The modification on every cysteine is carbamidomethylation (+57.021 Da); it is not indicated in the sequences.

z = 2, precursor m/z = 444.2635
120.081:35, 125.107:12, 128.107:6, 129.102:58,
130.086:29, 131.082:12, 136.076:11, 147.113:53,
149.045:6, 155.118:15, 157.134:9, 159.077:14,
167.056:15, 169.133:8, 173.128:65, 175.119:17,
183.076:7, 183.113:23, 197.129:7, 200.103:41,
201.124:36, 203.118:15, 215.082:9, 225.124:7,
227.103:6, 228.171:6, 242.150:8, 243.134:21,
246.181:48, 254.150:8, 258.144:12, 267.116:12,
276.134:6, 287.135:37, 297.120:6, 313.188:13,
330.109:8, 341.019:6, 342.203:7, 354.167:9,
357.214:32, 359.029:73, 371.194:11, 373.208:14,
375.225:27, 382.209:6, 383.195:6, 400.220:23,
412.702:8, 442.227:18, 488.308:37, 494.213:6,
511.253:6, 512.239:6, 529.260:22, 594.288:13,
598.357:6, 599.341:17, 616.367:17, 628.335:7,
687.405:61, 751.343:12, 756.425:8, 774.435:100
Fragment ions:
y1-H2O: 129.102
y1-NH3: 130.086
internal-SA-CO: 131.082
y1: 147.113
internal-SA: 159.077
a2: 173.128
b2-H2O: 183.113
internal-AQ: 200.103
b2: 201.124
internal-IE-H2O: 225.124
y2-H2O: 228.171
internal-QI: 242.150
internal-IE: 243.134
y2: 246.181
b3-H2O: 254.150
internal-SAQ: 287.135
internal-AQI: 313.188
internal-IEV: 342.203
y3-H2O: 357.214
internal-QIE: 371.194
y3: 375.225
b4-H2O: 382.209
b4-NH3: 383.195
b4: 400.220
internal-AQIE: 442.227
y4: 488.308
y5-H2O: 598.357
y5-NH3: 599.341
y5: 616.367
y6: 687.405
y7-H2O: 756.425
y7: 774.435
Peptide: LSAQIEVK
How sure: 99%
Calculated mass: 886.5124 Da
Matched intensity: 68%
Bond coverage: 7 of 7
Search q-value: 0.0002
From protein: Nascent polypeptide-associated complex subunit beta (A0A3Q7H7R1)
Protein positions: 7-14
Taxon: Solanum lycopersicum
Precursor neutral mass: 886.512 Da
Order not fixed by the main ion series: none

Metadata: The sample was prepared from Solanum lycopersicum. Recorded for this sample: strain: Micro-Tom; material: stamens from 10 mm floral buds. The sample was digested using trypsin. Instrument used: Q Exactive.